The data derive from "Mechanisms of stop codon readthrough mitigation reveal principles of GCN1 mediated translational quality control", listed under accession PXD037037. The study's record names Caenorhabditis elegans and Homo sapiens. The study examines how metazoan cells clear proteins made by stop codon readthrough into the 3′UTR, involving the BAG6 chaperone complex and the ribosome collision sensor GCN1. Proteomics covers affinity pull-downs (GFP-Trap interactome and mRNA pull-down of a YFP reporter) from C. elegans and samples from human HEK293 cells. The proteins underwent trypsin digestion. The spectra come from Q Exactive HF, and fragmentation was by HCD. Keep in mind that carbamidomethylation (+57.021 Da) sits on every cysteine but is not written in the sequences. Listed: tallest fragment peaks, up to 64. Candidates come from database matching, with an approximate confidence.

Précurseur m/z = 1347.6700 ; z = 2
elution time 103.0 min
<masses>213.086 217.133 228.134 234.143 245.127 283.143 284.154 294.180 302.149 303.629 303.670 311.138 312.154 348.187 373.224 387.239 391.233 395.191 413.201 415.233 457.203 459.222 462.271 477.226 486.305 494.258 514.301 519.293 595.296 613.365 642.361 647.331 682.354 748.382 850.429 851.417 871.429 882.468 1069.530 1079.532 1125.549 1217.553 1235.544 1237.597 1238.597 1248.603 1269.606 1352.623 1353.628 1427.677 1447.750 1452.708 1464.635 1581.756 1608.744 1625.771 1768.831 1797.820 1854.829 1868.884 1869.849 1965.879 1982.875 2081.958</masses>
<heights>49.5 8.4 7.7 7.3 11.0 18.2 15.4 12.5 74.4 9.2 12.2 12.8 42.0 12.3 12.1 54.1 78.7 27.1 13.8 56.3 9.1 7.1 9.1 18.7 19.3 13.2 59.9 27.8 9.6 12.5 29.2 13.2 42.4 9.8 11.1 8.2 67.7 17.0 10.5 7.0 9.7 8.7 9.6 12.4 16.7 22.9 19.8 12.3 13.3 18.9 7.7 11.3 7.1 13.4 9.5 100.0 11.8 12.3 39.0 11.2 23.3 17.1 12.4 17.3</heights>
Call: VVPGFIVQGGDPTGTGSGGESIYGAPFK (99%)
Theoretical neutral mass: 2693.3337 Da; Mass error: -3.1 ppm; Bonds covered: 15 of 27; Protein: Spliceosome-associated protein CWC27 homolog (CWC27, Q6UX04); Protein positions: 57-84; Species: Homo sapiens; Measured neutral mass: 2693.325 Da; Residues the ladder does not order: P3-I6, G10-D11, P12-T13, G14-T15, G16-S17, G18-E20, S21-I22, F27-K28
Labelled peaks: y(2) (294.18), int. PGF (302.15), y(3)-H2O (373.22), y(3) (391.23), int. PGFI (415.23), y(4) (462.27), int. PGFIV (514.30), y(5) (519.29), b(6) (613.37), int. PGFIVQ (642.36), y(6) (682.35), y(8) (882.47), y(11) (1125.55), y(26)^2 (1248.60), y(13) (1269.61), y(14)-H2O (1352.62), y(14)-NH3 (1353.63), y(15) (1427.68), y(17)-NH3 (1608.74), y(17) (1625.77), y(19) (1797.82), y(20) (1854.83), y(21)-NH3 (1965.88), y(21) (1982.88), y(22) (2081.96)